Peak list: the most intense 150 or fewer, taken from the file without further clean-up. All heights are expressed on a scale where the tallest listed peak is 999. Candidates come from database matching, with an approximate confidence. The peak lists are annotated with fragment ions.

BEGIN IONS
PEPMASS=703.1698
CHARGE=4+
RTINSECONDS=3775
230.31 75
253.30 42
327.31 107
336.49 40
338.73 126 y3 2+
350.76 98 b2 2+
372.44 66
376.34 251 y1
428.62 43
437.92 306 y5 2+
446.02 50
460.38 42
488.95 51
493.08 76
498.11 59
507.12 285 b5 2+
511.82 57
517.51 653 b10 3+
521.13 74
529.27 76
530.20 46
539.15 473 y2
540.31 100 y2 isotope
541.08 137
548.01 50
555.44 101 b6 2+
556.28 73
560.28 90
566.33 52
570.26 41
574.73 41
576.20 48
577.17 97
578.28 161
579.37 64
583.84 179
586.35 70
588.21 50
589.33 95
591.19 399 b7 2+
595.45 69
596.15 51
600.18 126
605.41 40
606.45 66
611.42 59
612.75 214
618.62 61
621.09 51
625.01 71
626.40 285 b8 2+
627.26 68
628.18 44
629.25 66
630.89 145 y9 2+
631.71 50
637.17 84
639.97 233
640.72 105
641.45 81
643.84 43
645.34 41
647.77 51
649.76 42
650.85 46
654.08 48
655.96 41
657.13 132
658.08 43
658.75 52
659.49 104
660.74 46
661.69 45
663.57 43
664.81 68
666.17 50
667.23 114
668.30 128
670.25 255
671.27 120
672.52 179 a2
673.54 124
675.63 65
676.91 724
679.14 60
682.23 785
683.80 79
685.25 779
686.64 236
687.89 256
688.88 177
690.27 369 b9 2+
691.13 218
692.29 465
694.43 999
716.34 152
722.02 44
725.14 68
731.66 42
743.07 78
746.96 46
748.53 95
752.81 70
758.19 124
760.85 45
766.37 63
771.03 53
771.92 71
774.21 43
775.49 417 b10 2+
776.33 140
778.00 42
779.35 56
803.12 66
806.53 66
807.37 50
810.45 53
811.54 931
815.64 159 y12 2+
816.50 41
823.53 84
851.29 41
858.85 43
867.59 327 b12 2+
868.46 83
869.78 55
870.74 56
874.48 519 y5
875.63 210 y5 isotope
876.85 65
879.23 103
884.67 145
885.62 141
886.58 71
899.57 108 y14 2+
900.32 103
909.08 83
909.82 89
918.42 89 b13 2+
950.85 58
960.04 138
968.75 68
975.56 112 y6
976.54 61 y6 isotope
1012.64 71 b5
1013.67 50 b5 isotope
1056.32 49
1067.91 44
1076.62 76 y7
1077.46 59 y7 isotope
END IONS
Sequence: (+229.16)-LK(+229.16)PTNPAAQK(+42.01)ALTTPTHYK(+229.16) - confident, 99%
Modified residues: a TMT 6/10/11-plex tag on the N-terminus, a TMT 6/10/11-plex tag on K2, acetylation on K10 and a TMT 6/10/11-plex tag on K19
Formula: C120[13C]12H216N29[15N]3O34
Calculated mass: 2808.6470 Da
Share of listed intensity explained: 30%
Protein match: Nuclear pore complex protein Nup98-Nup96 (NUP98, P52948)
Protein positions: 533-551
Taxon: Homo sapiens
Stretches of unproven order: L1-K2, P3-N5, A11-L12, P15-T16

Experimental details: Sample origin: Homo sapiens. Sample conditions: material: cells; health: high grade serous ovarian cancer; extract: acetyl-lysine peptide enrichment (acetylome); multiplexed conditions: cell line pairs (platinum-sensitive and resistant), carboplatin 8 h, 24 h or vehicle, plus bridge channel. Proteins were proteolysed with trypsin. Instrument used: Orbitrap Fusion. Fragmentation used: CID. Low-resolution MS/MS; allow 0.5 m/z on fragment masses.